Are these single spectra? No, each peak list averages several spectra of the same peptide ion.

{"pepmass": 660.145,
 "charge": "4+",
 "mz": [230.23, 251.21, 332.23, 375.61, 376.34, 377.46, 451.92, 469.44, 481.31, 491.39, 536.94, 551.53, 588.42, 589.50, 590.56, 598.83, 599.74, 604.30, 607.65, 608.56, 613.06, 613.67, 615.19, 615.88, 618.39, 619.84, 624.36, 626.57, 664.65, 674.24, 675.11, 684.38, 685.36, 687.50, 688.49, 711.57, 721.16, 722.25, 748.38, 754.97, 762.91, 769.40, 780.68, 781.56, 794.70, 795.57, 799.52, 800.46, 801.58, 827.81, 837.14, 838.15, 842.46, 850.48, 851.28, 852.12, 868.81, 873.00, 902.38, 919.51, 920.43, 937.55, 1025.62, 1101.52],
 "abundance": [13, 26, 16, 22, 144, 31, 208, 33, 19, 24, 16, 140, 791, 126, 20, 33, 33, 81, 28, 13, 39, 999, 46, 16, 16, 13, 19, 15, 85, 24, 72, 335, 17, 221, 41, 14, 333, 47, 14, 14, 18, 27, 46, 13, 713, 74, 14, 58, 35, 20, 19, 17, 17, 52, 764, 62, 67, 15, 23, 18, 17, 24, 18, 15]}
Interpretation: [TMT6plex]-SK[TMT6plex]LDAQPELFIHLVPDK[TMT6plex]
Match confidence: 99%
Runners-up: none
Chemical formula: C114[13C]12H204N25[15N]3O32 | Stretches of unproven order: S1-D4, A5-Q6, P7-E8
Fragment assignments:
  376.34 y(1)
  491.39 y(2)
  588.42 y(3)
  687.50 y(4)
  800.46 y(5)
  937.55 y(6)
  469.44 y(6)^2
  868.81 y(13)^2
  451.92 b(4)^2
  551.53 b(6)^2
  664.65 b(8)^2
  721.16 b(9)^2
  794.70 b(10)^2
  851.28 b(11)^2
  613.67 b(12)^3
  684.38 b(14)^3
  377.46 y(1)+i
  589.50 y(3)+i
  688.49 y(4)+i
  801.58 y(5)+i

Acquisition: Sample source (organism): Zea mays. Tandem mass spectra were obtained by CID. Fragment m/z values are accurate only to about 0.5.